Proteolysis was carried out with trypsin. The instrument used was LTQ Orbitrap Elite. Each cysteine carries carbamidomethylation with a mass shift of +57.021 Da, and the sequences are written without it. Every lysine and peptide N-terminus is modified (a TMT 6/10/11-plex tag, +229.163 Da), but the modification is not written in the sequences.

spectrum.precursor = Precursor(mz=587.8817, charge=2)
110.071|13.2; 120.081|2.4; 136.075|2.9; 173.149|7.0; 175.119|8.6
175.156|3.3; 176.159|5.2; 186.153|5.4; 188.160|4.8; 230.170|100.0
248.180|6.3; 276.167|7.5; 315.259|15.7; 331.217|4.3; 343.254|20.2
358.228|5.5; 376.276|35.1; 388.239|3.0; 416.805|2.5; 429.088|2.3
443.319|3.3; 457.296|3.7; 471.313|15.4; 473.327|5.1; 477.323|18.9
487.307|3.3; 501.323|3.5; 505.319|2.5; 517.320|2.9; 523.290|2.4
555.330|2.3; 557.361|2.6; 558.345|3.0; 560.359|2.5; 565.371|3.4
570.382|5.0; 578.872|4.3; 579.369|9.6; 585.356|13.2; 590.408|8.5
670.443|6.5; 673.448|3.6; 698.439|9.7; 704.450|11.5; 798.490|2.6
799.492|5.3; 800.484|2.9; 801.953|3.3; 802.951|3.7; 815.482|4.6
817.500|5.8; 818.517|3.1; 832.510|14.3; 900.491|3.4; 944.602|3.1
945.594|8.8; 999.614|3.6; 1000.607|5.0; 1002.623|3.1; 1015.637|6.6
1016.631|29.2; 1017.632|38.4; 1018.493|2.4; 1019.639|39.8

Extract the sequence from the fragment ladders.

The precursor, m/z 587.8817 with charge state 2+, has neutral mass 1173.749 Da.

The y series is read from the C-terminus and starts from water plus a proton (19.018):
y1 376.276: +357.258 = K(+229.16)
y2 477.323: +101.047 = T
y3 590.408: +113.085 = L/I
y 832.510: +242.102 = a mass that would fit N + Q
Gap from the last y ion to MH+: 342.25 = L/I with the terminal +229.16

b ions: N-terminus first, starting mass one proton (1.007):
b1 343.254: +342.247 = L/I with the terminal +229.16
b2 457.296: +114.042 = N
b 585.356: +128.060 = a mass that would fit Q, or A + G
b 698.439: +113.083 = L/I
b 799.492: +101.053 = T
Going from the last b ion to the whole peptide (MH+ minus water): 357.25 = K(+229.16)

So far the sequence reads LN[128.060]LTK, with masses in place of the unread parts. L = Leu or Ile.

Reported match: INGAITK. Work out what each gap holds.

128.060 Da is GA, whose residues add up to 128.059.
Peptide mass: 1173.749 Da (calculated).

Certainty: high
Peak labels: cleaved tag (230.170); a1 (315.259); b1 (343.254); y1 (376.276); b2 (457.296); y2 (477.323); a4 (557.361); precursor-H2O++ (578.872); precursor-NH3++ (579.369); b4 (585.356); y3 (590.408); a5 (670.443); b5 (698.439); b6 (799.492); y6-NH3 (815.482); y6 (832.510)